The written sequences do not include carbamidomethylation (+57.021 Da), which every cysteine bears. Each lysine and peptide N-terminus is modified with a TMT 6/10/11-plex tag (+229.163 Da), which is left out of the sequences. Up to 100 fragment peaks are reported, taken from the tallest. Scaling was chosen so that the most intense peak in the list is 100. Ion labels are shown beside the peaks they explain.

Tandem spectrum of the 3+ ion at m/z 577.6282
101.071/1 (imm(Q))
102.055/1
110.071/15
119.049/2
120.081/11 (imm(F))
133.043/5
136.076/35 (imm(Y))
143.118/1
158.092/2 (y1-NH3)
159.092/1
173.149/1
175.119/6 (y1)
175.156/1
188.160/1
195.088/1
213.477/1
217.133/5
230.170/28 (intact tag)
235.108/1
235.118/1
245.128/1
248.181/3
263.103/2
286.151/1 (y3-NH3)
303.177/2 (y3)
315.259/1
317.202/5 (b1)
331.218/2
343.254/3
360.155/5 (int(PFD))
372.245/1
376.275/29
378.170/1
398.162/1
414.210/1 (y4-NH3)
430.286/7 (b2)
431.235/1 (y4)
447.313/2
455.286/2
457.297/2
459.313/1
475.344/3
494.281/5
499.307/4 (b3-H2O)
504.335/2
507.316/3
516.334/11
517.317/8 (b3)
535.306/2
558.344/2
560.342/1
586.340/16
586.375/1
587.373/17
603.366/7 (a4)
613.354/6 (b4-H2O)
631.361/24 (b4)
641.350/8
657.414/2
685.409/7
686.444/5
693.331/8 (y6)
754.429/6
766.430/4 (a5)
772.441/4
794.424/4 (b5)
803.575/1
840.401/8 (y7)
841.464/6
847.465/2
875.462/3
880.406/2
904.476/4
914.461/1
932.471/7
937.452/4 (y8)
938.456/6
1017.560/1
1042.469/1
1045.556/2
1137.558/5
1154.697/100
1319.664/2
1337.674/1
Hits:
- SLSNYPFDFQGAR: 99%
Molecular formula: C76[13C]4H116N19[15N]O23
Calculated mass: 1729.8627 Da
Precursor error: +0.1 ppm
Taxon: Homo sapiens
Observed mass: 1729.863 Da
Order not shown by the fragments: D8-F9, G11-A12

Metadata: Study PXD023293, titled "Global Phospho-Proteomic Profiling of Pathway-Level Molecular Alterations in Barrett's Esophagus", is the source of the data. Taxonomy: Homo sapiens. Recorded for this sample: material: esophageal biopsy; multiplexed: Barrett's esophagus, paired adjacent normal and non-Barrett's control biopsies. Proteolytic enzyme: trypsin. Measured on Q Exactive HF-X. Fragment peaks have been charge-reduced to 1+ wherever their charge could be determined.